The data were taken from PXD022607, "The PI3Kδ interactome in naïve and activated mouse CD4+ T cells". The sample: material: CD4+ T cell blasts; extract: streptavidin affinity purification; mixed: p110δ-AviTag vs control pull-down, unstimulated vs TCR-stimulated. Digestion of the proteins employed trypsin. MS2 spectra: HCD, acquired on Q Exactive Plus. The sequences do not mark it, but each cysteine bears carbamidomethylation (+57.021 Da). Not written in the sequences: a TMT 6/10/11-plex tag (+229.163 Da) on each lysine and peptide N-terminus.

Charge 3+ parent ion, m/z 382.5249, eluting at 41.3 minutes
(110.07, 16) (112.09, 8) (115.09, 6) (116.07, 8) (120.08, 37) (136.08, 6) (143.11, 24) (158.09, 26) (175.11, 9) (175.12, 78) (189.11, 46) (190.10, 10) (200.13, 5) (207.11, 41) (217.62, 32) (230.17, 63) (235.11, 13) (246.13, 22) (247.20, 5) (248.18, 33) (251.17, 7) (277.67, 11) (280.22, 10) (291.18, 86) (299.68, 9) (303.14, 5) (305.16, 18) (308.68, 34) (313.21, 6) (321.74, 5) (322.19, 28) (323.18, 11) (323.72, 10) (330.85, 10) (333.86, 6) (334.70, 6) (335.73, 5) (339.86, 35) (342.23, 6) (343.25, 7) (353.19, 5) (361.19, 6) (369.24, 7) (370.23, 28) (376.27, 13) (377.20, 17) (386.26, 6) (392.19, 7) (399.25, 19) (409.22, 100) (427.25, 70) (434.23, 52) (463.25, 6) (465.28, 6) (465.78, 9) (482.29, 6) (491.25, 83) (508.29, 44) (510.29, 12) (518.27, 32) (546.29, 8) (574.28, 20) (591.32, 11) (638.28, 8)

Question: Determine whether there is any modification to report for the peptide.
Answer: Yes, the peptide bears oxidation on M1 and oxidation on M4.

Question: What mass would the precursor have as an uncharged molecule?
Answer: The neutral mass is 1144.553 Da, from (m/z − 1.00728) × 3.

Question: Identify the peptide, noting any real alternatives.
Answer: M(+15.99)GGM(+15.99)VSFR
Confidence: firm
Runners-up: n/a

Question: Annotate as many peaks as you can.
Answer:
* 112.09 = imm R-NH3
* 120.08 = imm F
* 158.09 = y1-NH3+
* 175.12 = y1+
* 230.17 = cleaved tag
* 305.16 = y2-NH3+
* 322.19 = y2+
* 361.19 = precursor-CH4SO+++
* 370.23 = b2-CH4SO+
* 377.20 = b1+
* 392.19 = y3-NH3+
* 409.22 = y3+
* 427.25 = b3-CH4SO+
* 434.23 = b2+
* 463.25 = a3+
* 491.25 = b3+
* 508.29 = y4+
* 574.28 = b4-CH4SO+
* 591.32 = y5-CH4SO+
* 638.28 = b4+